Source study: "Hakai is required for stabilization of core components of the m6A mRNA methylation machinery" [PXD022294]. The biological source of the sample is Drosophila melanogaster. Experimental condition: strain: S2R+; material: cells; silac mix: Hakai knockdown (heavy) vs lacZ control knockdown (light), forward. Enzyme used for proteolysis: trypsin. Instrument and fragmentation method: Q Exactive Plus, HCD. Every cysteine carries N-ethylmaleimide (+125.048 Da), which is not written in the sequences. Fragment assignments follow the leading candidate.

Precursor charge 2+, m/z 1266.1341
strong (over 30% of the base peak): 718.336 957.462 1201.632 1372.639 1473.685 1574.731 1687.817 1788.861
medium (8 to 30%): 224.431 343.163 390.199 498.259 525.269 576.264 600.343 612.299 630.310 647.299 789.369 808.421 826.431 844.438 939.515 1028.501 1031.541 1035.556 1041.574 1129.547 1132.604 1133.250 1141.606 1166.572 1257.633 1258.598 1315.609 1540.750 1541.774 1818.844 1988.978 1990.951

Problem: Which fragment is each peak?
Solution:
- y4, 390.199
- y6, 576.264
- y7, 647.299
- y8, 718.336
- y9, 789.369
- y11, 957.462
- y12, 1028.501
- y13, 1129.547
- y14, 1258.598
- y15, 1315.609
- y16, 1372.639
- y17, 1473.685
- y18, 1574.731
- y19, 1687.817
- y20, 1788.861
- y22, 1988.978
- b6, 630.310
- b8, 844.438
- b5-H2O, 525.269
- b6-H2O, 612.299
- b8-H2O, 826.431
- b9-H2O, 939.515
- b11-H2O, 1141.606
- LND internal, 343.163

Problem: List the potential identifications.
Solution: SLNDLSLTITTGGETAPAAAAGEGGEK
Posterior probability: 99%

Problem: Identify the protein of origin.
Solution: LD30155p (lost, Q9VN21), residues 445 to 471.

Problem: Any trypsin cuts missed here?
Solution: None present.

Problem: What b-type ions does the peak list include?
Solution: b6 and b8.

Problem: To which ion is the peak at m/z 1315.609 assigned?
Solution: What appears at m/z 1315.609 is y15, namely the last 15 residues (GETAPAAAAGEGGEK), charge 1+.